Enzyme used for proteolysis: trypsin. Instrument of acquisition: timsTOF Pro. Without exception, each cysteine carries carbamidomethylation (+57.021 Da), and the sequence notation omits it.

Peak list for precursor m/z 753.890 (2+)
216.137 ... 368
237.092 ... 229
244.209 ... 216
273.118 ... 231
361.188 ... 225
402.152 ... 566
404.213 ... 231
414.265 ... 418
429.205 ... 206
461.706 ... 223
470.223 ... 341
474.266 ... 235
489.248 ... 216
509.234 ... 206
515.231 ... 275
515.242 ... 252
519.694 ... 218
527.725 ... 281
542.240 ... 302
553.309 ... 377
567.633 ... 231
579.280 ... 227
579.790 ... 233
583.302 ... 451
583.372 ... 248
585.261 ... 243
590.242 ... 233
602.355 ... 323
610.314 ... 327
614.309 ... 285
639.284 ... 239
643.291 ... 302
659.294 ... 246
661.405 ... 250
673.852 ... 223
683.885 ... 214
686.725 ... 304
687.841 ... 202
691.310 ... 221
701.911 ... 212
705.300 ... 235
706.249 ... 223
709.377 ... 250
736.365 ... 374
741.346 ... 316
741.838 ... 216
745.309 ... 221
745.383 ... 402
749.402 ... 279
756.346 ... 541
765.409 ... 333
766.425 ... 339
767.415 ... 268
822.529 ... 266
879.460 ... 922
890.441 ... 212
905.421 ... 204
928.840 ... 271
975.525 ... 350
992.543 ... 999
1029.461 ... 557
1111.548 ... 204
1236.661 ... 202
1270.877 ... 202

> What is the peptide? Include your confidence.
GSQELLNYKLEGR
ID confidence: confident

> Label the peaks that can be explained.
* 273.118 = b3
* 361.188 = y3
* 402.152 = b4
* 474.266 = y4
* 515.242 = b5
* 553.309 = y9²⁺
* 602.355 = y5
* 610.314 = b6-H2O
* 745.383 = prec-NH3²⁺
* 765.409 = y6
* 879.460 = y7
* 905.421 = b8
* 975.525 = y8-NH3
* 992.543 = y8

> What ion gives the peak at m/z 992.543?
m/z 992.543, ion y8, the last 8 residues (LNYKLEGR), charge 1+.

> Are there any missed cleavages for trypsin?
Missed after K9; count 1.

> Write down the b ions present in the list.
b3, b4, b5 and b8.

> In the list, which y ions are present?
y3, y4, y5, y6, y7, y8 and y9.